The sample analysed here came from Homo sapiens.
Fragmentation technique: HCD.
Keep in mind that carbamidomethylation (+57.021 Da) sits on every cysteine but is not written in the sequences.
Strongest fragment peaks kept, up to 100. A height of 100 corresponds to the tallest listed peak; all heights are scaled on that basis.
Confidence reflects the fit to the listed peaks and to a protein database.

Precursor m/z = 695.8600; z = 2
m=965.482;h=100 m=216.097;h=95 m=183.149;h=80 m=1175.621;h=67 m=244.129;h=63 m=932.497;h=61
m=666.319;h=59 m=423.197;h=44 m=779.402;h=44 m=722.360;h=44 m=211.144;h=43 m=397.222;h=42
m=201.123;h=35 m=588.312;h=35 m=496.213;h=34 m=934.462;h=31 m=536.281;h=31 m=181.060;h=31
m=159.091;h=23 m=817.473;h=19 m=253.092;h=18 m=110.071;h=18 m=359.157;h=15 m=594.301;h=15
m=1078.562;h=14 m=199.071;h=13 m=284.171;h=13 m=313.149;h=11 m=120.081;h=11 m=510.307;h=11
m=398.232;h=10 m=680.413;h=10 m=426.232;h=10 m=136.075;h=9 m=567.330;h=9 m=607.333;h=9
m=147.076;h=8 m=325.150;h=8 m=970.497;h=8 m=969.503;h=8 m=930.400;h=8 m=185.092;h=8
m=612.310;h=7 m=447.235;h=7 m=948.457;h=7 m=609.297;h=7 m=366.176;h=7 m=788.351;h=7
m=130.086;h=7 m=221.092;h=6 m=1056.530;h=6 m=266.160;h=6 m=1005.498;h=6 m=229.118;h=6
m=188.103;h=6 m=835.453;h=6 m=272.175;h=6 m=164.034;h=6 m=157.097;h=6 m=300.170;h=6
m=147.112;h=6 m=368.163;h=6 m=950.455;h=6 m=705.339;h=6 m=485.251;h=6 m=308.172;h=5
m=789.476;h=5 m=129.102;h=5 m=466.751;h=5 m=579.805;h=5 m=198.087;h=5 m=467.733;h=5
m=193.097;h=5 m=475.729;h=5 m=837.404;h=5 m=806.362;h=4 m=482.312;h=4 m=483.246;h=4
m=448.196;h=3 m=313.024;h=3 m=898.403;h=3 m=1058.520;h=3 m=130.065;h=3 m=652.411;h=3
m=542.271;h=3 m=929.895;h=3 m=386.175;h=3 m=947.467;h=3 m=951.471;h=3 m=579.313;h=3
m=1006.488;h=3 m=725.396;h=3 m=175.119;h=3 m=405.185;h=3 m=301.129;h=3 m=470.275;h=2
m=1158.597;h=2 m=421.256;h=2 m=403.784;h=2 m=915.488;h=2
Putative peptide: SQPIWIGLHDPQ
Certainty: very strong, 99%
Precursor mass error: +1.0 ppm | Share of listed intensity explained: 65% | Source protein: Regenerating islet-derived protein 4 (REG4, Q9BYZ8) | Residues: 89-100 | Organism: Homo sapiens | Precursor neutral mass: 1389.705 Da | Order taken from the database: S1-Q2
Assignments:
147.076 y1 +Q
244.129 y2 +P
359.157 y3 +D
496.213 y4 +H
609.297 y5 +L
666.319 y6 +G
779.402 y7 +I
965.482 y8 +W
483.246 y8²⁺
1078.562 y9 +I
1175.621 y10 +P
588.312 y10²⁺
216.097 b2 +SQ
313.149 b3 +P
426.232 b4 +I
612.310 b5 +W
725.396 b6 +I
325.150 y6-NH3²⁺
947.467 y8-H2O
948.457 y8-NH3
1158.597 y10-NH3
579.805 y10-NH3²⁺
198.087 b2-H2O
199.071 b2-NH3
594.301 b5-H2O
188.103 a2
183.149 PI-CO internal
211.144 PI internal
253.092 HD internal
272.175 IW-CO internal
300.170 IW internal
308.172 GLH internal
366.176 LHD internal
397.222 PIW internal
421.256 IGLH internal
423.197 GLHD internal
470.275 IWIG internal
510.307 PIWI internal
567.330 PIWIG internal
680.413 PIWIGL internal
110.071 immonium H
159.091 immonium W